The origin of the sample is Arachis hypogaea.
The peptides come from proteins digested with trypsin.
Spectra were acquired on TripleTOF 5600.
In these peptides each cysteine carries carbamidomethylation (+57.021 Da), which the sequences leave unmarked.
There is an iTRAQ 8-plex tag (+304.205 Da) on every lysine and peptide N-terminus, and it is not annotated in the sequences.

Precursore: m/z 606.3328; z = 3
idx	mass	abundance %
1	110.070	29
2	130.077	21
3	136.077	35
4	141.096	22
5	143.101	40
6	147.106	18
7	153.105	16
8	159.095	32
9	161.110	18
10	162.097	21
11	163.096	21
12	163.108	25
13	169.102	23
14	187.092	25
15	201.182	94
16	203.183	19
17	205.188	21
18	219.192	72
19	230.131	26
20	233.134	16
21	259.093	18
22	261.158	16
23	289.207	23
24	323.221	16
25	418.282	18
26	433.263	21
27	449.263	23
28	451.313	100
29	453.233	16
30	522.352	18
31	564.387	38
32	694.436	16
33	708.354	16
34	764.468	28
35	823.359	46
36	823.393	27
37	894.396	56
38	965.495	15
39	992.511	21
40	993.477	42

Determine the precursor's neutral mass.
1815.977 Da, which is the difference m/z − 1.00728 multiplied by 3.

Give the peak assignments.
451.31 -> y1 | 564.39 -> y2 | 449.26 -> b2 | 708.35 -> b5 | 823.36 -> b6 | 894.40 -> b7 | 993.48 -> b8 | 694.44 -> y3-NH3

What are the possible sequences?
SGSGDDAVLFLK (firm, 99%)

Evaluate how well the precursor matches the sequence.
The calculated m/z equals 606.3470; accordingly, the error equals -23.4 ppm.

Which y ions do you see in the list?
y1 and y2.

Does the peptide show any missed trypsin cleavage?
No.